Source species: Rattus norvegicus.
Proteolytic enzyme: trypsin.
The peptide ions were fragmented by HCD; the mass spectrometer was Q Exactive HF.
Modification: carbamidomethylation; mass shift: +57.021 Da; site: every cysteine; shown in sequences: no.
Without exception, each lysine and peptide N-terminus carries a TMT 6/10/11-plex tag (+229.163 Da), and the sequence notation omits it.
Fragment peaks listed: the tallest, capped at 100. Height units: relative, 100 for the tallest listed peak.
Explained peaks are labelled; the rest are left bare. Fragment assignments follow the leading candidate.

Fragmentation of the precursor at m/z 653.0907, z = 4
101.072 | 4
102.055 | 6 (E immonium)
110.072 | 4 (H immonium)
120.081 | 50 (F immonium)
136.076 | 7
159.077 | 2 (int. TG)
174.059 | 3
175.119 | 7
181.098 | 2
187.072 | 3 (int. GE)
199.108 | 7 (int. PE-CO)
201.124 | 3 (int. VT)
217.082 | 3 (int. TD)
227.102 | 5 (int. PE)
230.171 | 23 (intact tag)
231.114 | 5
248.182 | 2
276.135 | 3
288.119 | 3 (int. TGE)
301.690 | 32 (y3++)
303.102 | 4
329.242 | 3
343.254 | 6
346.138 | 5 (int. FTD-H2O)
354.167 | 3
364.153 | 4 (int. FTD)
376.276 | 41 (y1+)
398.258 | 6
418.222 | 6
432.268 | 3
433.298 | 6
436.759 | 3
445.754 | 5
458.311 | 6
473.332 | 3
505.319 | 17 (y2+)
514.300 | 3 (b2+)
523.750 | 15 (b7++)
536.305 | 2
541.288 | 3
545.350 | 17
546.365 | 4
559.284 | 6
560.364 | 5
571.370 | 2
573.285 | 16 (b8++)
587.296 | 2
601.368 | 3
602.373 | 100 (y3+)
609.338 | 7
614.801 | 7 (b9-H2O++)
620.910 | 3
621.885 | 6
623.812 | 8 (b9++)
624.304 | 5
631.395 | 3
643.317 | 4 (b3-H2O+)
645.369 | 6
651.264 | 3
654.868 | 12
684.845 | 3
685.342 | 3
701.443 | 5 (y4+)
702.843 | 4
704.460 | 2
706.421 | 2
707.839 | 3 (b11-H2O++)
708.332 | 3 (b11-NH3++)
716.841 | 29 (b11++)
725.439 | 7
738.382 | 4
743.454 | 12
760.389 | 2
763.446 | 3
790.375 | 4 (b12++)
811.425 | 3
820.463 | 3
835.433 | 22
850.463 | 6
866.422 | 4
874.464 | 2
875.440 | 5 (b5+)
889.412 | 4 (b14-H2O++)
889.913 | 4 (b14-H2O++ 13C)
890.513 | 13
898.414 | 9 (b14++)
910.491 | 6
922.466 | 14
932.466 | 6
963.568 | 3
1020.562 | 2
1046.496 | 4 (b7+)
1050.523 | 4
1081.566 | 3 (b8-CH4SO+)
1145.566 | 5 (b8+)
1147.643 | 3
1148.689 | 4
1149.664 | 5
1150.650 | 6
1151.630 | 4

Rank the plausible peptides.
* FHM(ox)VDGNVTGEFTDLVPEK, probability 99%

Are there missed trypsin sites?
The peptide contains none.

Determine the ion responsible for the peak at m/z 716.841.
Peak at m/z 716.841, assigned b11++: the first 11 residues (FHMVDGNVTGE), charge 2+.

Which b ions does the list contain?
b2, b5, b7, b8, b9, b11, b12 and b14.

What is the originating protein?
Activator of 90 kDa heat shock protein ATPase homolog 1 (Ahsa1, M0R811), residues 250 to 268; it is shared, with other genes numbering 1.